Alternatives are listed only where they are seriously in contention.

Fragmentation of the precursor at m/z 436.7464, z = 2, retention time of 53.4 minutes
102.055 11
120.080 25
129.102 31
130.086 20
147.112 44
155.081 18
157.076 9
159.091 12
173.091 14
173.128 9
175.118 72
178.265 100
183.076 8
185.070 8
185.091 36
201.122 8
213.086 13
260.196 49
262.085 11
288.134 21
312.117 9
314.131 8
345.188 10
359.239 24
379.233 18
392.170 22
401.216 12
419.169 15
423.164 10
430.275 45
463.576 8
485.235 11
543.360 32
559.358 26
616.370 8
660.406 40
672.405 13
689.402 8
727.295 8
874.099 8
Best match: DPTWIIK 0.99
Modified residues: none | Molecular formula: C42H65N9O11 | Error: -2.4 ppm | Explained intensity: 36% | Backbone bonds with an ion: 5 of 6 | Order not fixed by the main ion series: W4-I5
Fragment annotation: 129.10 -> y1-H2O, 130.09 -> y1-NH3, 147.11 -> y1, 159.09 -> immonium W, 185.09 -> a2, 213.09 -> b2, 260.20 -> y2, 314.13 -> b3, 379.23 -> y6++, 401.22 -> int(TWI), 559.36 -> y4, 660.41 -> y5

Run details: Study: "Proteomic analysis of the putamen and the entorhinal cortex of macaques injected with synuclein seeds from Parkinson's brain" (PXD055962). Conditions of this sample: organism: Papio (baboon). Enzyme: trypsin. Spectra from Orbitrap Fusion Lumos, fragmentation method HCD.